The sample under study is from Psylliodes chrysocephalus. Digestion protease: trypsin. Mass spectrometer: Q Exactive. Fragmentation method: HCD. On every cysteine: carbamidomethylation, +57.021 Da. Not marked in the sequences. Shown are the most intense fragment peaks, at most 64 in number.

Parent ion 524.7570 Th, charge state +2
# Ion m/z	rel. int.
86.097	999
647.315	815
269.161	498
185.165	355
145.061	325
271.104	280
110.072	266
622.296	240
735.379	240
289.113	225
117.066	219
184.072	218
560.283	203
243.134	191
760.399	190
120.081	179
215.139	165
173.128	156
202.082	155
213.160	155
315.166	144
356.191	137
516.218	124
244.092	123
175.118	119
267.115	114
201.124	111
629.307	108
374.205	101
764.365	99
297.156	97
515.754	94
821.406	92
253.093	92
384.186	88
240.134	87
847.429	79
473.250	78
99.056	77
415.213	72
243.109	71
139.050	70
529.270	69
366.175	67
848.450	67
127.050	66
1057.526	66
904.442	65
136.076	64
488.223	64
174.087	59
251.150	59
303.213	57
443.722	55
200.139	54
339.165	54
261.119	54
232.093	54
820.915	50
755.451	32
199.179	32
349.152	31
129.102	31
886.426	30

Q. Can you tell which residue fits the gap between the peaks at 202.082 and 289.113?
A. The gap comes to 87.031. The residue that fits is serine (S), residue mass 87.032.

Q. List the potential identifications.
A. GSGSISSGFHL 0.99

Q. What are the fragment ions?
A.
86.097	imm L/I
110.072	imm H
117.066	a2
120.081	imm F
127.050	b2-H2O
145.061	b2
173.128	internal SI-CO
174.087	a3
184.072	b3-H2O
201.124	internal SI
202.082	b3
232.093	internal SGS
251.150	y2-H2O
261.119	a4
269.161	y2
271.104	b4-H2O
289.113	b4
384.186	b5-H2O
415.213	y8-H2O^2
443.722	y9-H2O^2
473.250	y4
515.754	prec-H2O^2
560.283	y5
629.307	y6-H2O
647.315	y6
760.399	y7
847.429	y8

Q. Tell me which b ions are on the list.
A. b2, b3 and b4.

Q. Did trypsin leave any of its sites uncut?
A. No missed sites.

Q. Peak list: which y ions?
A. y2, y4, y5, y6, y7 and y8.

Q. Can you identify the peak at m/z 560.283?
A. m/z 560.283 is due to y5, that is, the last 5 residues (SGFHL), charge 1+.